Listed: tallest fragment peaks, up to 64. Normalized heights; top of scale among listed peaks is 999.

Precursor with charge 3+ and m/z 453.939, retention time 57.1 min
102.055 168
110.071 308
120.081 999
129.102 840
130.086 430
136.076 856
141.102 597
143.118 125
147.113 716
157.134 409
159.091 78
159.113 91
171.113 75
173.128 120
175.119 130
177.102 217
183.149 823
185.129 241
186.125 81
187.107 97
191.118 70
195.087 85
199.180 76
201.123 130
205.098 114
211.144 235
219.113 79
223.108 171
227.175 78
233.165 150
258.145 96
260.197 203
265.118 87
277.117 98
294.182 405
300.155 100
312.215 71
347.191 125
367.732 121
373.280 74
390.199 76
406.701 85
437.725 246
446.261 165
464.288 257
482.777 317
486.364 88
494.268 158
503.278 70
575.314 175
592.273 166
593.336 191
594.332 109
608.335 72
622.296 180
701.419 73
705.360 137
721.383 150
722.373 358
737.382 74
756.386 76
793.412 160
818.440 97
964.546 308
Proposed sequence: (+57.02)-KPIPDEHLILK
How sure: 80%
Measured neutral mass: 1358.795 Da
What each peak is:
imm E	102.055
imm H	110.071
y1-H2O+	129.102
y1-NH3+	130.086
y1+	147.113
b1+	186.125
y2+	260.197
y5++	312.215
y6-H2O++	367.732
y3+	373.280
b7++	437.725
y8++	482.777
y4+	486.364
b8++	494.268
int PDEHL	592.273
b5+	608.335
int PDEHLI	705.360
b6+	737.382
y8+	964.546

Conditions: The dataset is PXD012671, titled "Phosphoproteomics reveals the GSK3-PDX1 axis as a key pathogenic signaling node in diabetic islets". Organisms in this study: Homo sapiens and Mus musculus. Experimental condition: material: pancreatic islets. Proteolytic enzyme: trypsin. Instrument = Q Exactive; fragmentation = HCD.